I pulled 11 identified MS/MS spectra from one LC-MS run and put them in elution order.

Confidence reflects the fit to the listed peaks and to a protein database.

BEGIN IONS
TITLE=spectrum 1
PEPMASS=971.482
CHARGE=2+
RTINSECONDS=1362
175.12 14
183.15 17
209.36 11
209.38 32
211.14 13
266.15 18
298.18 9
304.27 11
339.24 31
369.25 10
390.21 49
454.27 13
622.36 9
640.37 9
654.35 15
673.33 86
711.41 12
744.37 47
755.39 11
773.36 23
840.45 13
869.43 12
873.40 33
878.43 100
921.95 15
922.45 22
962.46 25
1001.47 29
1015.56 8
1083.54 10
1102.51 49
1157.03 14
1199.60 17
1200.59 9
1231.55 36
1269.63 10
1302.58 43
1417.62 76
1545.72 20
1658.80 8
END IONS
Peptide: VSPLKDAETQEAPADSQR
How sure: 99%
Alternative assignments: none
Peak assignments: [(175.12, "y1"), (390.21, "y3"), (673.33, "y6"), (744.37, "y7"), (873.40, "y8"), (1001.47, "y9"), (1102.51, "y10"), (1231.55, "y11"), (1302.58, "y12"), (1417.62, "y13"), (1545.72, "y14"), (773.36, "y14²⁺"), (1658.80, "y15"), (878.43, "y16²⁺"), (921.95, "y17²⁺"), (640.37, "b6"), (711.41, "b7"), (840.45, "b8"), (1269.63, "b12"), (869.43, "y16-H2O²⁺"), (266.15, "b3-H2O"), (622.36, "b6-H2O"), (962.46, "p-H2O²⁺"), (183.15, "internal-PL-CO"), (211.14, "internal-PL"), (298.18, "internal-SPL"), (339.24, "internal-PLK"), (654.35, "internal-PLKDAE"), (922.45, "y17²⁺ iso1")]

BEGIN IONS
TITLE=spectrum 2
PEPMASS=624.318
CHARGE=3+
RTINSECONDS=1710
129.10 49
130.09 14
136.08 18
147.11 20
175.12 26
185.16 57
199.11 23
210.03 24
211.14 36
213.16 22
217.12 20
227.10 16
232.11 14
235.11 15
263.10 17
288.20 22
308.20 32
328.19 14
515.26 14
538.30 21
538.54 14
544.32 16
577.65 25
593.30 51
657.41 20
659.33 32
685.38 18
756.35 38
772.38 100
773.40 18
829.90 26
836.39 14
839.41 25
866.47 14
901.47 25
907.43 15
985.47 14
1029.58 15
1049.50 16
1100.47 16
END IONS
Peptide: LVDPEGAC[+57.0215]KEDIQIQR
How sure: 99%
Alternative assignments: none
Peak assignments: [(175.12, "y1"), (544.32, "y4"), (657.41, "y5"), (901.47, "y7"), (659.33, "y11²⁺"), (772.38, "y13²⁺"), (515.26, "y13³⁺"), (829.90, "y14²⁺"), (213.16, "b2"), (328.19, "b3"), (593.30, "b6-H2O"), (185.16, "a2"), (199.11, "internal-PE-CO"), (227.10, "internal-PE")]

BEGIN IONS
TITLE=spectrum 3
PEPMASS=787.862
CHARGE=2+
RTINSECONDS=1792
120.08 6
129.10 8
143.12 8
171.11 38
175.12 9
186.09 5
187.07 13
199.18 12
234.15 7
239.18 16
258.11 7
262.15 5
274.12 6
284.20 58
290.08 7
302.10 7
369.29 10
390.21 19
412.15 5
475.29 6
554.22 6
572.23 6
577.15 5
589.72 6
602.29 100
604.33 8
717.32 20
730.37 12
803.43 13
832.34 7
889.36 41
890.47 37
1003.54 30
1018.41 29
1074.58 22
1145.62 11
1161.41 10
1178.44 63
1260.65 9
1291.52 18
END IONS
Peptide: VALIC[+57.0215]EGDDPDQSR
How sure: 99%
Alternative assignments: none
Peak assignments: [(175.12, "y1"), (262.15, "y2"), (390.21, "y3"), (602.29, "y5"), (717.32, "y6"), (832.34, "y7"), (889.36, "y8"), (1018.41, "y9"), (1178.44, "y10"), (589.72, "y10²⁺"), (1291.52, "y11"), (171.11, "b2"), (284.20, "b3"), (1161.41, "y10-NH3"), (143.12, "a2"), (187.07, "internal-EG"), (274.12, "internal-IC[+57.0215]"), (290.08, "internal-C[+57.0215]E"), (302.10, "internal-EGD")]

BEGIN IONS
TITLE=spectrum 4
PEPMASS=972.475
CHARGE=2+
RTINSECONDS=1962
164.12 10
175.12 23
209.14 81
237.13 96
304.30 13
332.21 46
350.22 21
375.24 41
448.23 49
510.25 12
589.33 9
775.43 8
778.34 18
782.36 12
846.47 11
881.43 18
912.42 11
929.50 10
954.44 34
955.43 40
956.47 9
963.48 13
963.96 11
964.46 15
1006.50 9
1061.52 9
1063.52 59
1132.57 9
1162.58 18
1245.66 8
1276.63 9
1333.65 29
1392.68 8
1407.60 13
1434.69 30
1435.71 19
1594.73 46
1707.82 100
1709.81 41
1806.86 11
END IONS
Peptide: HVLC[+57.0215]TGNVGC[+57.0215]ASVVDSLR
How sure: 99%
Alternative assignments: none
Peak assignments: [(175.12, "y1"), (375.24, "y3"), (589.33, "y5"), (775.43, "y7"), (846.47, "y8"), (1006.50, "y9"), (1063.52, "y10"), (1162.58, "y11"), (1276.63, "y12"), (1333.65, "y13"), (1434.69, "y14"), (1594.73, "y15"), (1707.82, "y16"), (1806.86, "y17"), (237.13, "b2"), (350.22, "b3"), (510.25, "b4"), (782.36, "b7"), (881.43, "b8"), (332.21, "b3-H2O"), (209.14, "a2"), (963.48, "p-H2O²⁺"), (963.96, "p-NH3²⁺"), (964.46, "p-NH3²⁺ iso1")]

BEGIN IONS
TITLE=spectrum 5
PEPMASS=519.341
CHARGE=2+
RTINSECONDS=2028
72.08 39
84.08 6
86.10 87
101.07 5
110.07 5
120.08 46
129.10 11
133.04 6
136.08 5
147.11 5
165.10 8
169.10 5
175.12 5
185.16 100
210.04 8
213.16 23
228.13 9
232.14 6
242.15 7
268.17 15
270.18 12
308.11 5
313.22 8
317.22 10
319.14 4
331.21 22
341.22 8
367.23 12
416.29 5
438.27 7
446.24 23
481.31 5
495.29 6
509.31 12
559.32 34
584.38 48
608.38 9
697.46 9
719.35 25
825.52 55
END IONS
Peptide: LVGALPAVVAK
How sure: 99%
Alternative assignments: none
Peak assignments: [(147.11, "y1"), (317.22, "y3"), (416.29, "y4"), (584.38, "y6"), (697.46, "y7"), (825.52, "y9"), (213.16, "b2"), (270.18, "b3"), (341.22, "b4"), (129.10, "y1-H2O"), (185.16, "a2"), (313.22, "a4"), (169.10, "internal-PA"), (228.13, "internal-VGA"), (242.15, "internal-GAL"), (268.17, "internal-PAV"), (367.23, "internal-PAVV"), (438.27, "internal-PAVVA"), (72.08, "immonium V"), (84.08, "immonium K-NH3"), (86.10, "immonium L/I")]
Likely co-fragmented peptide: GDFC[+57.0215]IDVGR [z=2] - y1 175.12, y2 232.14, y3 331.21, y4 446.24, y5 559.32, y6 719.35

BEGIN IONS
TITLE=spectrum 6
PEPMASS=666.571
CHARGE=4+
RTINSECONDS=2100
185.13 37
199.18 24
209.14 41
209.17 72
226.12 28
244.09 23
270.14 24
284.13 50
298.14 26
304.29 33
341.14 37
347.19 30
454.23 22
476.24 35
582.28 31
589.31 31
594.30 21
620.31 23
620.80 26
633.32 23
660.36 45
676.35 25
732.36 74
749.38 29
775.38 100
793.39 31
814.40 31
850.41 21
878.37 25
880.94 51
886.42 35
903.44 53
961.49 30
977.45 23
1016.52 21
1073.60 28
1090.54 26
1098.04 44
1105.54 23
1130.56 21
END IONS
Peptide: AGGPADPAEHPEKFENLQDAIEAEK
How sure: 90%
Alternative assignments: none
Peak assignments: [(347.19, "y3"), (476.24, "y4"), (589.31, "y5"), (660.36, "y6"), (775.38, "y7"), (903.44, "y8"), (1016.52, "y9"), (1130.56, "y10"), (880.94, "y15²⁺"), (633.32, "y16³⁺"), (1098.04, "y19²⁺"), (732.36, "y19³⁺"), (886.42, "y8-NH3"), (185.13, "internal-AI"), (226.12, "internal-GPA"), (244.09, "internal-EN"), (284.13, "internal-PAD"), (298.14, "internal-PAE"), (341.14, "internal-GPAD")]

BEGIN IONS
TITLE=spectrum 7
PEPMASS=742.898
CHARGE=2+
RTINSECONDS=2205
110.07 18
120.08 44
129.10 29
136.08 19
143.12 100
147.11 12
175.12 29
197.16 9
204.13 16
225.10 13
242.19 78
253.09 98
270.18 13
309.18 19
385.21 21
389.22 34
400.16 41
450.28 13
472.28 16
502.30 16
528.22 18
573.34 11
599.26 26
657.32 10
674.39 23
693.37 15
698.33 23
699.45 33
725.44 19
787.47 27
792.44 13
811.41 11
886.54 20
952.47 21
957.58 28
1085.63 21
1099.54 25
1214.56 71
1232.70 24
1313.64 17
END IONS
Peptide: DHFQAVITAIGQGK
How sure: 99%
Alternative assignments: none
Peak assignments: [(147.11, "y1"), (204.13, "y2"), (389.22, "y4"), (502.30, "y5"), (573.34, "y6"), (674.39, "y7"), (787.47, "y8"), (886.54, "y9"), (957.58, "y10"), (1085.63, "y11"), (1232.70, "y12"), (253.09, "b2"), (400.16, "b3"), (528.22, "b4"), (599.26, "b5"), (698.33, "b6"), (811.41, "b7"), (129.10, "y1-H2O"), (225.10, "a2"), (110.07, "immonium H"), (120.08, "immonium F")]

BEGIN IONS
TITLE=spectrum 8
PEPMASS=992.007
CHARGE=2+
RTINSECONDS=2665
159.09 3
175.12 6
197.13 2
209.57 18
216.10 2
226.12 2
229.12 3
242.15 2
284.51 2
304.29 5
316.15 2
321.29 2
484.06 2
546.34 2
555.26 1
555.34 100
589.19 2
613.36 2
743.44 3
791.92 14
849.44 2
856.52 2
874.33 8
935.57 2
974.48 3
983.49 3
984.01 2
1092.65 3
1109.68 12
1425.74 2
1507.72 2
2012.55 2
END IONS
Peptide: WVDGWDDPRLPTLSGLR
How sure: 90%
Alternative assignments: none
Peak assignments: [(175.12, "y1"), (743.44, "y7"), (856.52, "y8"), (1109.68, "y10"), (555.34, "y10²⁺"), (791.92, "y14²⁺"), (874.33, "b7"), (1092.65, "y10-NH3"), (546.34, "y10-H2O²⁺"), (983.49, "p-NH3²⁺"), (159.09, "immonium W")]

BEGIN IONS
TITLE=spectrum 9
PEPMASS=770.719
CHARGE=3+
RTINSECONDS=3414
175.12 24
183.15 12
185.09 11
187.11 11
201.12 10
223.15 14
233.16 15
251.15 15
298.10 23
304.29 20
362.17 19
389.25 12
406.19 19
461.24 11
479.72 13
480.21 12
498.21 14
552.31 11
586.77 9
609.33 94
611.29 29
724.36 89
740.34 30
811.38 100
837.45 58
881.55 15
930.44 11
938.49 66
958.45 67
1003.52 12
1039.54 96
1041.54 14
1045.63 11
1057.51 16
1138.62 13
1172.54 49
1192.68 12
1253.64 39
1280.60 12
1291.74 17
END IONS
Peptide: C[+57.0215]HSLIEAFVDVTTLDGYTLR
How sure: 99%
Alternative assignments: none
Peak assignments: [(175.12, "y1"), (389.25, "y3"), (552.31, "y4"), (609.33, "y5"), (724.36, "y6"), (837.45, "y7"), (938.49, "y8"), (1039.54, "y9"), (1138.62, "y10"), (1253.64, "y11"), (298.10, "b2"), (498.21, "b4"), (611.29, "b5"), (740.34, "b6"), (811.38, "b7"), (406.19, "b7²⁺"), (958.45, "b8"), (479.72, "b8²⁺"), (1057.51, "b9"), (1172.54, "b10"), (586.77, "b10²⁺"), (201.12, "internal-SL"), (362.17, "internal-FVD")]

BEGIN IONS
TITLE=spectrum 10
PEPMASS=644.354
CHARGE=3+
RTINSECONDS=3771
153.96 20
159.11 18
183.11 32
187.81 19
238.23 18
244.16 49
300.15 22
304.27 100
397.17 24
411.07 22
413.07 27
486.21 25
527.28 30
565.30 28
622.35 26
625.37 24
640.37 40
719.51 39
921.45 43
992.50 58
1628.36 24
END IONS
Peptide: QVADLLISVADQLSSFPK
How sure: 90%
Alternative assignments: none
Peak assignments: [(244.16, "y2"), (565.30, "y5"), (992.50, "y9"), (527.28, "b5"), (640.37, "b6"), (397.17, "b4-NH3"), (622.35, "b6-H2O"), (300.15, "internal-ADL")]

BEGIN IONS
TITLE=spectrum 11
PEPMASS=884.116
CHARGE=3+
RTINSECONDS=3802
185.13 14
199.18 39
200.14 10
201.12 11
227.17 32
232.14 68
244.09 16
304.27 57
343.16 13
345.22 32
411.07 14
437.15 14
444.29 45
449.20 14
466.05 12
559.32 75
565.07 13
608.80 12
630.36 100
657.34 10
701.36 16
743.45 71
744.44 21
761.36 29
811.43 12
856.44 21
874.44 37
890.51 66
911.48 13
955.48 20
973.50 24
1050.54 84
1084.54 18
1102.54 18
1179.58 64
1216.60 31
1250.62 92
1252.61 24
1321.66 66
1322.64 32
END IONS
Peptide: ILSSASSDIVENLAAEC[+57.0215]FLADVLGR
How sure: 99%
Alternative assignments: none
Peak assignments: [(232.14, "y2"), (345.22, "y3"), (444.29, "y4"), (630.36, "y6"), (743.45, "y7"), (890.51, "y8"), (1050.54, "y9"), (1179.58, "y10"), (1250.62, "y11"), (1321.66, "y12"), (227.17, "b2"), (559.32, "b6"), (761.36, "b8"), (874.44, "b9"), (973.50, "b10"), (1102.54, "b11"), (1216.60, "b12"), (856.44, "b9-H2O"), (1084.54, "b11-H2O"), (199.18, "a2"), (185.13, "internal-LA"), (201.12, "internal-LS"), (244.09, "internal-EN"), (343.16, "internal-VEN")]

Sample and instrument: The sample was taken from Toxoplasma gondii GT1. Tachyzoite lysates immunoprecipitated with anti-HA (Protein A beads); inputs urea/trypsin digested, IPs digested with iST kit (Trypsin/LysC); nanoLC C18 90 min gradient on Q Exactive HF, DDA top20 HCD. Conditions of this sample: material: tachyzoites. Enzyme used for proteolysis: trypsin.